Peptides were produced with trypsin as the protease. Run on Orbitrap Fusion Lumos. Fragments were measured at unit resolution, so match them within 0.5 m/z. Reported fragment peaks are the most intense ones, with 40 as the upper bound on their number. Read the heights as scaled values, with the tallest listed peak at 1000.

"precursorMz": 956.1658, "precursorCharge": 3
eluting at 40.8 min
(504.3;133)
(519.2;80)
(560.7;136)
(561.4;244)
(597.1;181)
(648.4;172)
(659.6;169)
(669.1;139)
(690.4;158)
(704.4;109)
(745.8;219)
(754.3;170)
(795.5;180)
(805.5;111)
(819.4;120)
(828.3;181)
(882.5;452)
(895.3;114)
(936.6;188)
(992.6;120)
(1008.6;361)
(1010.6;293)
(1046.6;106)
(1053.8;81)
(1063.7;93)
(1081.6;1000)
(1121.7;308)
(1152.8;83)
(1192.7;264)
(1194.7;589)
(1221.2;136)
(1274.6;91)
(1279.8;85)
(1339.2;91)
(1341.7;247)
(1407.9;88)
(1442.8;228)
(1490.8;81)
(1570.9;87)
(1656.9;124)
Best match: QPPVNPHALALASGATFIAQSFSSDALR
P(correct): 90%
Mods: none
Chemical formula: C128H200N36O39
Share of listed intensity explained: 67%
Identified fragments:
  1081.6 y10
  1194.7 y11
  882.5 y8
  1008.6 b10-NH3
  1121.7 b11-NH3
  1010.6 y9
  1192.7 b12-NH3
  1341.7 y12
  561.4 y5
  1442.8 y13
  745.8 y22+++
  936.6 b9-H2O
  795.5 y7
  648.4 y6
  992.6 y9-H2O
  1063.7 y10-H2O
  1570.9 y15
  1279.8 b13-NH3
  519.2 b5-NH3